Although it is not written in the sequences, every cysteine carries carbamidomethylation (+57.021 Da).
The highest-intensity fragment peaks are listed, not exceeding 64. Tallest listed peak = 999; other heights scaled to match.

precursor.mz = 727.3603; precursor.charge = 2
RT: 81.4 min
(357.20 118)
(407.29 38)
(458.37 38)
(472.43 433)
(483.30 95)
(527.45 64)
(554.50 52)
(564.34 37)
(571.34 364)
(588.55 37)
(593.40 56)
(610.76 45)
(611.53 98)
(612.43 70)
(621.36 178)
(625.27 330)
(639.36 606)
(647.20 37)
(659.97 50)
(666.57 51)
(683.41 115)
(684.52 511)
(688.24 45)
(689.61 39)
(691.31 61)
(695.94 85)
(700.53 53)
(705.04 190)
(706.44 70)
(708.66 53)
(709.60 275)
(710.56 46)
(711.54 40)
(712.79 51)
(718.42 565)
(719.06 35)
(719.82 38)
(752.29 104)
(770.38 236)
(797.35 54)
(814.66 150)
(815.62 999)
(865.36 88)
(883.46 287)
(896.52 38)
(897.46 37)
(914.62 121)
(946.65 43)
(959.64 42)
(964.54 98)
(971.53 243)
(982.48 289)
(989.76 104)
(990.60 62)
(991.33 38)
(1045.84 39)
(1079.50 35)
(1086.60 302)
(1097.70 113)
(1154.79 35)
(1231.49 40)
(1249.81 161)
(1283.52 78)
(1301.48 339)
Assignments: y7 = 815.62; b6 = 639.36; precursor-18^2+ = 718.42; y6 = 684.52; y4 = 472.43; y5 = 571.34; b12 = 1301.48; y11^2+ = 625.27; y10 = 1086.60; b9 = 982.48; b8 = 883.46; y9 = 971.53; b7 = 770.38; b6-18 = 621.36; y11 = 1249.81; y8 = 914.62; y3 = 357.20; b10 = 1097.70; b7-18 = 752.29; b9-18 = 964.54; b4 = 483.30; b8-18 = 865.36; b12-18 = 1283.52; y7-18 = 797.35; y6-18 = 666.57; y8-18 = 896.52; b10-18 = 1079.50
Shortlist:
- GFYDGVMLVDGFK[Label:13C(6)]	very high
Monoisotopic mass: 1452.7055 Da
Matched intensity: 74%
Backbone bonds with an ion: 10 of 12
From protein: Leucine--tRNA ligase, cytoplasmic (Lars1, Q8BMJ2)
Protein's organism: Mus musculus
Neutral mass: 1452.706 Da
Order taken from the database: G1-F2, G11-F12

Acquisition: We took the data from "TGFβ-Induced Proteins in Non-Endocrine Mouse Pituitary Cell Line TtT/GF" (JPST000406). Origin (species): Mus musculus. Conditions of this sample: strain: TtT/GF; material: cultured cells; silac mix: vehicle (light) and SB431542 TGFβ receptor I inhibitor (heavy); fraction: fraction 3. The proteins had been digested by trypsin. Source instrument: LTQ Orbitrap. Low-resolution MS/MS; allow 0.5 m/z on fragment masses.